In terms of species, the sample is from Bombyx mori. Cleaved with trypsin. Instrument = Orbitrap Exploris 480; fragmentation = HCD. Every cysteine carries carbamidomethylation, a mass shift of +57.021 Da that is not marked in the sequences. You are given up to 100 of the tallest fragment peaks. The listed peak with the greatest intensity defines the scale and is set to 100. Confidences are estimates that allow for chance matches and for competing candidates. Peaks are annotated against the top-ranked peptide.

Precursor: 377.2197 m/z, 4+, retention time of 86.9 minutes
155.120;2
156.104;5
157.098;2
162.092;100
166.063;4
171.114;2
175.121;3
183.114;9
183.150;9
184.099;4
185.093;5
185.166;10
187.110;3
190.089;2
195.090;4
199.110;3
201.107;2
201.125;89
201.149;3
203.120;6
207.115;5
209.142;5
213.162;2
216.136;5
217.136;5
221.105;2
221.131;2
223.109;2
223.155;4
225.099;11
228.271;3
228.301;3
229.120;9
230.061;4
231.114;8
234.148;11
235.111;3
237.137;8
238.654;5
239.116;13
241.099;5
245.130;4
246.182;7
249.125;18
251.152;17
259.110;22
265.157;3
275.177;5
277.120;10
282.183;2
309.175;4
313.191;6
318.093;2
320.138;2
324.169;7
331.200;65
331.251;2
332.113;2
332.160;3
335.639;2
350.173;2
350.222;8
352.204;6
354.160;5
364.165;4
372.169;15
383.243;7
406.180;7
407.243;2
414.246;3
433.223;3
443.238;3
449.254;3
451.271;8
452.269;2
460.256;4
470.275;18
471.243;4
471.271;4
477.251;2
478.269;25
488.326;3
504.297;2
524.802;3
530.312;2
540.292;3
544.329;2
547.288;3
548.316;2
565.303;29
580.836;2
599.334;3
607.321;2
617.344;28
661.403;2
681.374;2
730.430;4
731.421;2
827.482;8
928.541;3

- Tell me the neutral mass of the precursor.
  1504.850 Da, from (m/z − 1.00728) × 4.

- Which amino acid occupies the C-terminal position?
  Lysine, written K.

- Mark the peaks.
  y2 246.18, y3 383.24, y4 470.28, y5 617.34, y5(2+) 309.18, y6 730.43, y7 827.48, y7(2+) 414.25, y8 928.54, b2 229.12, y4-H2O 452.27, y5-H2O 599.33, y10-H2O(2+) 580.84, a2 201.13, SHV internal 324.17, VLH internal 350.22, FSH-H2O internal 354.16, FSH internal 372.17, LHTP internal 449.25, VLHT internal 451.27, PIFSHV internal 681.37

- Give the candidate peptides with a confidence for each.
  DLVLHTPIFSHVK
ID confidence: 99%

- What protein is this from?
  Sulfotransferase (101741032, H9JBS7), residues 202 to 214; number of other genes with the same peptide: 4.

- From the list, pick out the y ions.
  y2, y3, y4, y5, y6, y7 and y8.

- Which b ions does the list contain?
  b2.